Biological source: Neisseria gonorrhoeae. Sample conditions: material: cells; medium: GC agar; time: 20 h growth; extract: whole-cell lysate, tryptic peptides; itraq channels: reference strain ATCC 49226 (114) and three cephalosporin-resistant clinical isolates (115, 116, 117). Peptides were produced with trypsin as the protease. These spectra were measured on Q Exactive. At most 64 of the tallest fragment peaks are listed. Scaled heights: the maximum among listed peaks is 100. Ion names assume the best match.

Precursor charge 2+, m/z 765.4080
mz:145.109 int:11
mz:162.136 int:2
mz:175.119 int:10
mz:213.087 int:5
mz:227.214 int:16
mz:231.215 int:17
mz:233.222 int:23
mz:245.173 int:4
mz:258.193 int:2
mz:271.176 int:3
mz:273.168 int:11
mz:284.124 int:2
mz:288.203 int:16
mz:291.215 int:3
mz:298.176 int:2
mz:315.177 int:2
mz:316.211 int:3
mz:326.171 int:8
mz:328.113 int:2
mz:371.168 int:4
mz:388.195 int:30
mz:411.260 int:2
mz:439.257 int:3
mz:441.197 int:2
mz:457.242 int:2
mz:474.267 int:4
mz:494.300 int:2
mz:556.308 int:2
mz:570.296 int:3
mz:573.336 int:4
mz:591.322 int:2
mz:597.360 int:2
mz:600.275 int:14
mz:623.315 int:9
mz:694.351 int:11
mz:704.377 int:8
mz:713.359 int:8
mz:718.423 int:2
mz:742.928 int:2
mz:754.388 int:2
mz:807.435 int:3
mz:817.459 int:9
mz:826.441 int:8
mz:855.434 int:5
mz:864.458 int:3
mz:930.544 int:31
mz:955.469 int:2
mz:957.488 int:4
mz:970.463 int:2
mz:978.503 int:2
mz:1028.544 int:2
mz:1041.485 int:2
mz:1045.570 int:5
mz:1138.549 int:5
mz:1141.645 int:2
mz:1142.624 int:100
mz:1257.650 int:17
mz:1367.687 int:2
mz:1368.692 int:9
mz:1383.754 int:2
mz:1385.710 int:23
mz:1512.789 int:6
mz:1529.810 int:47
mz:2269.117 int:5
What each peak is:
- y1 +R, 175.119
- y2 +I, 288.203
- y4 +GE, 474.267
- y5 +V, 573.336
- y6 +M, 704.377
- y7 +I, 817.459
- y8 +I, 930.544
- y9 +D, 1045.570
- y10 +P, 1142.624
- y11 +D, 1257.650
- b1 +[+144.1021]-Q, 273.168
- b2 +D, 388.195
- b4 +PD, 600.275
- b5 +I, 713.359
- b6 +I, 826.441
- b7 +M, 957.488
- y2-17, 271.176
- y4-17, 457.242
- y5-17, 556.308
- y9-17, 1028.544
- b2-17, 371.168
- a1, 245.173
- parent, 1529.810
- internal DP, 213.087
- internal PDI, 326.171
- internal DPD, 328.113
- internal PDII, 439.257
- internal DPDI, 441.197
- internal PDIIM, 570.296
- whole tag, 145.109
Assignment: [+144.1021]-QDPDIIMVGEIR
Confidence: confident, 99%
Modifications: an iTRAQ 4-plex tag on the N-terminus; Chemical formula: C63[13C]3H112N17[15N]O21S; Calculated monoisotopic mass: 1528.8041 Da; Mass error: -1.7 ppm; Intensity explained: 68%; Bond coverage: 10 of 11; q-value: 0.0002; Measured neutral mass: 1528.801 Da; Order not shown by the fragments: G9-E10